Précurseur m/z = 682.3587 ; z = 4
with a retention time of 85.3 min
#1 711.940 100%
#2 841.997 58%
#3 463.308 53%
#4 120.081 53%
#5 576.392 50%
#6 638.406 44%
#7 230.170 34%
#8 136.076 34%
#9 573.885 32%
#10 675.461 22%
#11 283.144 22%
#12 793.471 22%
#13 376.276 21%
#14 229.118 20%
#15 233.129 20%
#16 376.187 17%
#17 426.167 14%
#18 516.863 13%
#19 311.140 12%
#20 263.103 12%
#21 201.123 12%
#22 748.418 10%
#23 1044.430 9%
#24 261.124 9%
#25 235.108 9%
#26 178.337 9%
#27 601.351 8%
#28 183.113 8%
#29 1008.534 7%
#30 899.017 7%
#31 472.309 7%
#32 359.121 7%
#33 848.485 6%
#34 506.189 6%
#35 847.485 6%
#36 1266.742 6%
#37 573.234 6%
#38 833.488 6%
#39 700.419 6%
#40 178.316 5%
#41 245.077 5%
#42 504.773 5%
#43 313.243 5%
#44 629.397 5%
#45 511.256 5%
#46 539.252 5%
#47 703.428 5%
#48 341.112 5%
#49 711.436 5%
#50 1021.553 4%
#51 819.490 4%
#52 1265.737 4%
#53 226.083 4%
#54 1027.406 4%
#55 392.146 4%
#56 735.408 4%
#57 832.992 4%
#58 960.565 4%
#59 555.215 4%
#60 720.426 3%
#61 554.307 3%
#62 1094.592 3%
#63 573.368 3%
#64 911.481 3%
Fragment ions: 376.276: y_1, 463.308: y_2, 576.392: y_3, 675.461: y_4, 516.863: y_5++, 573.885: y_6++, 638.406: y_7++, 711.940: y_8++, 793.471: y_9++, 841.997: y_10++, 899.017: y_11++, 1094.592: y_14++, 229.118: b_2, 376.187: b_3, 539.252: b_4, 1044.430: b_8, 629.397: y_7-H2O++, 703.428: y_8-NH3++, 832.992: y_10-H2O++, 833.488: y_10-NH3++, 1027.406: b_8-NH3, 201.123: a_2, 511.256: a_4, 233.129: PY-CO internal, 235.108: DF-CO internal, 245.077: DE internal, 261.124: PY internal, 263.103: DF internal, 283.144: FY-CO internal, 311.140: FY internal, 341.112: DEN-H2O internal, 359.121: DEN internal, 392.146: FDE internal, 426.167: DFY internal, 472.309: NK[+229.1629] internal, 506.189: FDEN internal, 573.234: DFYF internal, 601.351: ENK[+229.1629] internal, 700.419: ENK[+229.1629]V internal, 748.418: FENK[+229.1629] internal, 1008.534: PYFENK[+229.1629] internal, 120.081: imm. F, 136.076: imm. Y, 230.170: whole tag
First choice: IDFYFDENPYFENK[+229.1629]VLSK[+229.1629]
Posterior probability: 0.99
Mods: a TMT 6/10/11-plex tag on K14 and a TMT 6/10/11-plex tag on K18 | Chemical formula: C124[13C]8H190N24[15N]2O36 | Error: +0.4 ppm | Share of listed intensity explained: 89% | From protein: Protein SET (SET, Q01105) | Protein positions: 137-154 | Species: Homo sapiens | Residues the ladder does not order: I1-D2, F5-E7

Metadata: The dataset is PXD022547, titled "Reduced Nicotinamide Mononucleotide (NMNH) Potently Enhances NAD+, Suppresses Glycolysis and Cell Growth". Material from Homo sapiens was analysed. The sample: material: cultured cells. Protease: trypsin. Fragmentation by HCD; spectra measured on Orbitrap Fusion Lumos.